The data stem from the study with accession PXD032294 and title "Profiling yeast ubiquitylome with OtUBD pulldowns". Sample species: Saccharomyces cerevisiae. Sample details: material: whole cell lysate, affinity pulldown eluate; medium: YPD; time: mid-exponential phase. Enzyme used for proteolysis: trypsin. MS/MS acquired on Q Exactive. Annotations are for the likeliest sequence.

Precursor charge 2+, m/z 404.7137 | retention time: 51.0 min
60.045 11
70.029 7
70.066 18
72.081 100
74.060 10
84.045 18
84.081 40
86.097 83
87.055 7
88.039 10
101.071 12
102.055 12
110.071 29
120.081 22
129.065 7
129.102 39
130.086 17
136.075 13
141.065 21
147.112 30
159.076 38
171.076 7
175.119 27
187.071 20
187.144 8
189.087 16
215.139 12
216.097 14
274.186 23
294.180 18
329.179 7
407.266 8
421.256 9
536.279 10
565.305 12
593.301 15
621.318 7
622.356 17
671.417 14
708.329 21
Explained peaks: 60.045 (imm(S)); 84.045 (imm(E-H2O)); 84.081 (imm(K-NH3)); 86.097 (imm(L/I)); 101.071 (imm(Q)); 102.055 (imm(E)); 120.081 (imm(F)); 129.102 (y1-H2O); 130.086 (y1-NH3); 147.112 (y1); 159.076 (a2); 187.071 (b2); 294.180 (y2); 329.179 (int. SQI); 407.266 (y3); 622.356 (y5)
Assignment: GESQIFK, probability 0.95
PTMs: none; Bond coverage: 4 of 6; From protein: Cytosolic Fe-S cluster assembly factor NBP35 (NBP35, P52920); Location: 258-264; Protein's organism: Saccharomyces cerevisiae